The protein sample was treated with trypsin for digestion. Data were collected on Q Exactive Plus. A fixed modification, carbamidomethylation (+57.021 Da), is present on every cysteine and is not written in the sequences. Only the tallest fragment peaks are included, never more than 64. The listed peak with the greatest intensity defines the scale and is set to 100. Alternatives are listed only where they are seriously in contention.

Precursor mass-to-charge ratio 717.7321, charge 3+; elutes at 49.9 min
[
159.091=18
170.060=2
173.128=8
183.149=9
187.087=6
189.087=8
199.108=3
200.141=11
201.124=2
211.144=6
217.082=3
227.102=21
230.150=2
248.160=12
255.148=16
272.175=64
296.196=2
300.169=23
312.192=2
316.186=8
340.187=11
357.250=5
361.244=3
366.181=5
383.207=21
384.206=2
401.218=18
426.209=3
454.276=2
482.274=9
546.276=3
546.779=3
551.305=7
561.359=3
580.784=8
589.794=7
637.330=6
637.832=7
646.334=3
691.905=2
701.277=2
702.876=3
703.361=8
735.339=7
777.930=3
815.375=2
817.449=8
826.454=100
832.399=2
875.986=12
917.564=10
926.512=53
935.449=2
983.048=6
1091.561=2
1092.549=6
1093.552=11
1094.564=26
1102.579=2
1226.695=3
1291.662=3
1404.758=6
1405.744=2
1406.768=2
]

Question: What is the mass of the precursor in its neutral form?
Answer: 2150.174 Da, where the mass equals 3 times (m/z − 1.00728).

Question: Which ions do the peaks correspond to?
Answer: 159.09 is imm(W); 173.13 is TV-CO internal; 201.12 is TV internal; 230.15 is y2-H2O+; 248.16 is y2+; 272.18 is a2+; 300.17 is b2+; 361.24 is y3+; 383.21 is b3-H2O+; 401.22 is b3+; 426.21 is PGDR internal; 482.27 is b4-H2O+; 561.36 is y5+; 691.91 is y13++; 777.93 is y15++; 817.45 is y16-H2O++; 826.45 is y16++; 875.99 is y17++; 917.56 is y9+; 926.51 is y18++; 983.05 is y19++; 1226.70 is y12+

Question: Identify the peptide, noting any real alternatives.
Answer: WITVPGDRPPN[+0.9840]GSLVSLITK (prob. 95%)

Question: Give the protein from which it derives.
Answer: Dihydropteridine reductase (NEZAVI_LOCUS9858, A0A9P0HF41), residues 208 to 227.